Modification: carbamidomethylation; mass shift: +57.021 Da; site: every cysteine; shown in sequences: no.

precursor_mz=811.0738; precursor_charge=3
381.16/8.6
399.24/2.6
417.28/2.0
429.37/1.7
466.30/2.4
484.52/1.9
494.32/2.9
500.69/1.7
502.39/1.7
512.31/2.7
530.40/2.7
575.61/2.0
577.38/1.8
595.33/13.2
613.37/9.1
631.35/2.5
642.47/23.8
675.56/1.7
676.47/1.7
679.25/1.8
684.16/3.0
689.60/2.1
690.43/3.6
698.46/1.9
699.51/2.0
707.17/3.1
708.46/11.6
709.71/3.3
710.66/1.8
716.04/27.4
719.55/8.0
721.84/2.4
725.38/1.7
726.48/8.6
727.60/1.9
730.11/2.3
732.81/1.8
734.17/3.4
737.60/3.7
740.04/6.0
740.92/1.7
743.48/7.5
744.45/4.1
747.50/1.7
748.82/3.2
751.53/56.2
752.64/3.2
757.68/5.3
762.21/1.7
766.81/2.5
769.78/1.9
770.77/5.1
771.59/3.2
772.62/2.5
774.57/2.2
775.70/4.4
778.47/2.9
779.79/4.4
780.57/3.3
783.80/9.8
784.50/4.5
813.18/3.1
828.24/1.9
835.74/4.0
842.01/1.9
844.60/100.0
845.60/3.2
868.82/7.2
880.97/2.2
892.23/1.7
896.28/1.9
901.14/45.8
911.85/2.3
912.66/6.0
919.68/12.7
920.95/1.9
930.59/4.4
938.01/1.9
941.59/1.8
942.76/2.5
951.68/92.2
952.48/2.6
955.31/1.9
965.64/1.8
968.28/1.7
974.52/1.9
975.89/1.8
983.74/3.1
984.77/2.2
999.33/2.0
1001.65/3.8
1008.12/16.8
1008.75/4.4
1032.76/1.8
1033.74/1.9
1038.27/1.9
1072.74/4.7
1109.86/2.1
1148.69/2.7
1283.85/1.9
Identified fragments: 642.47: y11^2+; 716.04: y12^2+; 751.53: y13^2+; 844.60: y14^2+; 901.14: y15^2+; 951.68: y16^2+; 1008.12: y17^2+; 1072.74: y18^2+; 530.40: b5; 631.35: b6; 930.59: b8; 1148.69: b10; 399.24: b4-18; 512.31: b5-18; 613.37: b6-18; 726.48: b7-18; 727.60: b7-18 isotope
Proposed peptide: EGTEITLWAM[+15.9949]PVQRPYNPNAK (confidence 0.90)
Formula: C108H167N29O33S
Cleavages seen: 8 of 20

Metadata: The enzyme used for digestion was trypsin. MS2 resolution: low (0.5 m/z tolerance).